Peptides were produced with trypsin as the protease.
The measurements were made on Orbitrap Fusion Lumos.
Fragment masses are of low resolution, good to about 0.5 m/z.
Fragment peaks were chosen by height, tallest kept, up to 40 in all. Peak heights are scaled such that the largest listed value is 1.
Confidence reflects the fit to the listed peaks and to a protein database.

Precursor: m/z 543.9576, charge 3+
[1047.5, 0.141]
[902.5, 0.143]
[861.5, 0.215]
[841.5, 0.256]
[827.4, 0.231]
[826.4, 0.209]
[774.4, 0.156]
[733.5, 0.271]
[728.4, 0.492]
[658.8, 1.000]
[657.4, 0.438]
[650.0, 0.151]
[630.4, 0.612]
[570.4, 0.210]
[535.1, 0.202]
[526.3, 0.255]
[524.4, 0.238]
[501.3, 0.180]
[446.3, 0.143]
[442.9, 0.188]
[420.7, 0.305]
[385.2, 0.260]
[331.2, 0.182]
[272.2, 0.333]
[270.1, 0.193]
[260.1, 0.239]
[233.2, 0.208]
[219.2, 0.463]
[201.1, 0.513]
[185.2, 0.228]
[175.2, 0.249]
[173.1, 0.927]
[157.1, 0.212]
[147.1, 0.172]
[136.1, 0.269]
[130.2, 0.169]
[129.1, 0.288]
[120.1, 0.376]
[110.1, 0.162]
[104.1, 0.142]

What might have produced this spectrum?
SLIGPDGEQYK[+57.0215]LPR
Probability: 90%

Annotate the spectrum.
- 658.8: y11^2+
- 173.1: a2
- 630.4: y10^2+
- 201.1: b2
- 728.4: b13^2+
- 272.2: y2
- 420.7: y10^3+
- 733.5: y5
- 136.1: Imm-Y
- 385.2: y3
- 175.2: y1
- 524.4: y8^2+
- 861.5: y6
- 157.1: y1-H2O
- 570.4: y4
- 331.2: y7^3+
- 650.0: y11-H2O^2+
- 1047.5: y8

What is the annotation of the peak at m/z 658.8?
The peak at m/z 658.8 comes from y11^2+, that is, the last 11 residues (GPDGEQYKLPR), charge 2+.

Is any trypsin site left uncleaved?
The peptide contains none.

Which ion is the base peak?
At m/z 658.8 the ion is y11^2+, which denotes the last 11 residues (GPDGEQYKLPR), charge 2+.

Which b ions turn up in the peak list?
b2 and b13.